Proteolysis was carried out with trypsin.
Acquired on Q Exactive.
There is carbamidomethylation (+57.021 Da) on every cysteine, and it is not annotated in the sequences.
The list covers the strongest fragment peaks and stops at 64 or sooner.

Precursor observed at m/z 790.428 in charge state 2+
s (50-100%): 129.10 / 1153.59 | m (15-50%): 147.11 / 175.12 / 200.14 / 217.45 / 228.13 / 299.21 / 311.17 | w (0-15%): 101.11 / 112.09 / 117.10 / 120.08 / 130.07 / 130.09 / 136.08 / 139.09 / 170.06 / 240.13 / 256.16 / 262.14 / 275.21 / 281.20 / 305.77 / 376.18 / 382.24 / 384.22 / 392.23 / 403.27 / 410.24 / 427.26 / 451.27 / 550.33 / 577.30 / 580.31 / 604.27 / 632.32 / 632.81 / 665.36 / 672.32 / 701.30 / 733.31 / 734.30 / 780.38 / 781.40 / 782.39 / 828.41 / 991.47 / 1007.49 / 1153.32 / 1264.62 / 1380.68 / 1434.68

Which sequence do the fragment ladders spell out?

The precursor ion at m/z 790.428 carries charge 2+, so its neutral mass is 1578.841 Da.

y-ion ladder, read starting at the C-terminus, from H2O plus a proton (19.018):
y1 147.11: +128.09 = K
y2 275.21: +128.10 = K
y3 403.27: +128.06 = Q
y4 550.33: +147.06 = F
y5 665.36: +115.03 = D
y6 780.38: +115.02 = D
y 1153.59: +373.21 = residues not identified by this step
Interval from the last y ion to the full peptide (MH+): 426.26 = residues not identified by this step

b ions: N-terminus first, starting mass one proton (1.007):
b2 200.14: +199.13 = maybe A + K; order not shown
b3 299.21: +99.07 = V
b4 427.26: +128.05 = Q

The steps fix <gap 199.13>VQ<gap 373.21>DDFQKK, where a mass stands for residues that they leave open.

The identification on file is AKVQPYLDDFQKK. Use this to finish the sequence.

- AK: calculated 199.132, observed 199.13
- PYL: calculated 373.200, observed 373.21
The peptide's calculated mass is 1578.841 Da.

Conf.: 0.99
Annotation: y1 = 147.11 | y2 = 275.21 | y3 = 403.27 | y4 = 550.33 | y5 = 665.36 | y6 = 780.38 | y9 = 1153.59 | y9 2+ = 577.30 | b2 = 200.14 | b3 = 299.21 | b4 = 427.26 | y1-H2O = 129.10 | y1-NH3 = 130.09 | y10-NH3 = 1264.62 | y10-H2O 2+ = 632.32 | y10-NH3 2+ = 632.81 | b3-H2O = 281.20 | b4-NH3 = 410.24 | b7-NH3 2+ = 392.23 | int VQ = 228.13 | imm. K = 101.11 | imm. F = 120.08 | imm. Y = 136.08